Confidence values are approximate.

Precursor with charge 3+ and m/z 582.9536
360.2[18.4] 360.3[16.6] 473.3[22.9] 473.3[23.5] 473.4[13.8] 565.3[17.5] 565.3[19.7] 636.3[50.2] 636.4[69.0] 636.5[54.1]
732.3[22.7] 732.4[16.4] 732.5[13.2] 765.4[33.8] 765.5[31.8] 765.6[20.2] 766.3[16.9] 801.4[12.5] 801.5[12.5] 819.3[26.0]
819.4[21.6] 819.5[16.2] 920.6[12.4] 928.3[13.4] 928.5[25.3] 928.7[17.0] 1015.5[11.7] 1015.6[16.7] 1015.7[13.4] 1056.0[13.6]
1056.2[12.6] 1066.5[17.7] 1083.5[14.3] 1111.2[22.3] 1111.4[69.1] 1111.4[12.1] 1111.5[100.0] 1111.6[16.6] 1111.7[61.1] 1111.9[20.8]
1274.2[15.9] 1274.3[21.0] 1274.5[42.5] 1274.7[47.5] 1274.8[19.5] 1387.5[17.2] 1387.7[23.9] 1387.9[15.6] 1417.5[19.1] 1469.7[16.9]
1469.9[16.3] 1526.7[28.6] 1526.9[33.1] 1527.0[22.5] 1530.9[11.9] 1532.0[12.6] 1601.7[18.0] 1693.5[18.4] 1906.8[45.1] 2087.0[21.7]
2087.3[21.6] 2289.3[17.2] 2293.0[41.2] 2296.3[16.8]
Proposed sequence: [Carbamidomethyl]-YGFHGISYEYIVNK
Confidence: 65%
Other candidates: YGFH[Carbamidomethyl]GISYEYIVNK (20%)
Source protein: Acetate kinase (ackA, Q6MTX5)
Measured neutral mass: 1745.839 Da
Peak labels, assuming the first: 360.2: y3 | 473.3: y4 | 565.3: y9^2+ | 636.4: y5 | 732.3: b6 | 765.4: y6 | 819.3: b7 | 928.5: y7 | 1015.6: y8 | 1111.5: b9 | 1274.7: b10 | 1387.7: b11 | 1469.7: y12 | 1526.9: y13

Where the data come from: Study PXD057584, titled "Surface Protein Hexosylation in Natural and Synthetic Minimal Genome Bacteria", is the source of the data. Species in the dataset: Mycoplasmoides genitalium G37 and Mycoplasma mycoides subsp. capri str. GM12. Experimental condition: strain: JCVI-Syn3A; material: membrane-enriched cell fraction; genotype: synthetic minimal genome; medium: SP4 medium with 3 mg/mL maltose; time: stationary phase; extract: trypsin/Lys-C digest, C18 cleanup. The protease here was trypsin. Instrument | LTQ Orbitrap Velos Pro. The fragment scans are low resolution (about ±0.5 m/z).